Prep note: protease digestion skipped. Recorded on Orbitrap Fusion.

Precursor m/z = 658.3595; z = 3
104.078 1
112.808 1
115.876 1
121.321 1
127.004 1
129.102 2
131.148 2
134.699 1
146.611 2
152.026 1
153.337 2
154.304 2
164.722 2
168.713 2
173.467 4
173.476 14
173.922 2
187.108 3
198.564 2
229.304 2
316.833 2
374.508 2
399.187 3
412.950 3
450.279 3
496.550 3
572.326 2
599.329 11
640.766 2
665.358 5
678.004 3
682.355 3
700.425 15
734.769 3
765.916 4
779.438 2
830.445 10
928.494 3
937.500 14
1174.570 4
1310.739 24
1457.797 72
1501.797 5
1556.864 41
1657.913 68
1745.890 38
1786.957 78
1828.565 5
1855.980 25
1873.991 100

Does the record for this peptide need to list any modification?
None to report.

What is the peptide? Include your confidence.
VSETVFLPREDHLFRK
Match confidence: confident, 99%

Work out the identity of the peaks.
m/z 129.10: y1-H2O
m/z 187.11: b2
m/z 399.19: b4-H2O
m/z 450.28: y3
m/z 599.33: y9^2
m/z 700.43: y5
m/z 928.49: y15-H2O^2
m/z 937.50: y15^2
m/z 1310.74: y10
m/z 1457.80: y11
m/z 1556.86: y12
m/z 1657.91: y13
m/z 1786.96: y14
m/z 1855.98: y15-H2O
m/z 1873.99: y15

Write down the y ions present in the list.
y3, y5, y9, y10, y11, y12, y13, y14 and y15.

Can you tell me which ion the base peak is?
The m/z 1873.991 peak is y15, meaning the last 15 residues (SETVFLPREDHLFRK), charge 1+.

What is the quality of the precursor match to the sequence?
The calculated value is m/z 658.3583, and the resulting error is +1.8 ppm.